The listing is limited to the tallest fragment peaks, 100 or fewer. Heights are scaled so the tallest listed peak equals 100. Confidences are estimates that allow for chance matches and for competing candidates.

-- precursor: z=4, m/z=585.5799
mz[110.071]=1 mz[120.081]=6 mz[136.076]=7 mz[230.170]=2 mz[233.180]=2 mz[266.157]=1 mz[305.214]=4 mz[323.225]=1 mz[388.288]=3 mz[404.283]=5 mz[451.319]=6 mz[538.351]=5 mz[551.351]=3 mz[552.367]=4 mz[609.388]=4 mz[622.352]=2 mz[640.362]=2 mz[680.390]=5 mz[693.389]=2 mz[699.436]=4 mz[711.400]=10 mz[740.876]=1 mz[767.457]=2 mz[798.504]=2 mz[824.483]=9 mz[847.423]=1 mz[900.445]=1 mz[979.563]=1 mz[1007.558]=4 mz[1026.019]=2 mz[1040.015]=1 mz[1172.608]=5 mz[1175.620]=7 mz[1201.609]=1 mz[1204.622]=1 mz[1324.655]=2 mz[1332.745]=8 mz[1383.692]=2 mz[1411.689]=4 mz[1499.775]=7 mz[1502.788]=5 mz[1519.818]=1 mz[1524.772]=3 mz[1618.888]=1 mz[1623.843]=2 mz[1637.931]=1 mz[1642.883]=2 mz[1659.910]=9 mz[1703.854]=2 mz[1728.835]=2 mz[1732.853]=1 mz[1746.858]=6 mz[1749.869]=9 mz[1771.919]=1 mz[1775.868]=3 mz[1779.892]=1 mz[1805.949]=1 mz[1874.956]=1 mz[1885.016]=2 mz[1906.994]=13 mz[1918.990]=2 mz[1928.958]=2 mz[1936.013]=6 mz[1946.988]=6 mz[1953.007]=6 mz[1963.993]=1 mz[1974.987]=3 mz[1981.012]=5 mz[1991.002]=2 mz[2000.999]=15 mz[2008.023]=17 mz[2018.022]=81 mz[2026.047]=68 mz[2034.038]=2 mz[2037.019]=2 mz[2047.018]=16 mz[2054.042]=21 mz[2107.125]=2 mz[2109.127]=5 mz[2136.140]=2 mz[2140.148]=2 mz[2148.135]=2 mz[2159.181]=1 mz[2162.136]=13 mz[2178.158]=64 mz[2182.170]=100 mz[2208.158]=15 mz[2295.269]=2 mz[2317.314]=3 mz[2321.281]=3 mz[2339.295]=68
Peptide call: no reliable match

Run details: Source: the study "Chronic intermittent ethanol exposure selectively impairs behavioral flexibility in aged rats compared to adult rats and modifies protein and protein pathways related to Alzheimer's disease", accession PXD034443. The material is from Rattus norvegicus. Conditions of this sample: material: hippocampus; time: aged (70 weeks old at start); tmt mix: ethanol gavage and water gavage rats; fraction: 15. The digestion used trypsin. Data acquired on Q Exactive HF.